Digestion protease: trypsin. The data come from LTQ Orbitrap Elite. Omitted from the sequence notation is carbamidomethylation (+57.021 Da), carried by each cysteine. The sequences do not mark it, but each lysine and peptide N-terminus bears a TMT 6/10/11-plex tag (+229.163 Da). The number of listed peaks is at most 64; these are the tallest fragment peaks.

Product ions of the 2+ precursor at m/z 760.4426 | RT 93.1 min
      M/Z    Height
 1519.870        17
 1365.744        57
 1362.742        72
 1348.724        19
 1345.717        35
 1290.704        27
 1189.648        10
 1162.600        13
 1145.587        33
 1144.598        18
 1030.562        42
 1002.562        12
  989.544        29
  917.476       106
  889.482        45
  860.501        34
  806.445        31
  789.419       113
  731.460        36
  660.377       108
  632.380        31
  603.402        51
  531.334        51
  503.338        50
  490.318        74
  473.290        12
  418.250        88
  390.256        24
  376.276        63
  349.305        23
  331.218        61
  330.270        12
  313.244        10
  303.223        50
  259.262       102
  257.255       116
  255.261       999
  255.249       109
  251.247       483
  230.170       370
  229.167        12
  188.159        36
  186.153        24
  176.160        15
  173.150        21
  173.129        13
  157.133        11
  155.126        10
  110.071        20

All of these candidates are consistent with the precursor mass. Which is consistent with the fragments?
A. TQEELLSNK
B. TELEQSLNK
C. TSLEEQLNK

C.

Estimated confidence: 0.99
Annotation:
* 230.170 = intact tag
* 789.419 = b5
* 660.377 = b4
* 917.476 = b6
* 418.250 = b2
* 490.318 = y2
* 376.276 = y1
* 331.218 = b1
* 531.334 = b3
* 603.402 = y3
* 303.223 = a1
* 503.338 = a3
* 889.482 = a6
* 1030.562 = b7
* 731.460 = y4
* 860.501 = y5
* 632.380 = a4
* 989.544 = y6
* 390.256 = a2
* 1144.598 = b8
* 1519.870 = prec
* 473.290 = y2-NH3
* 1002.562 = a7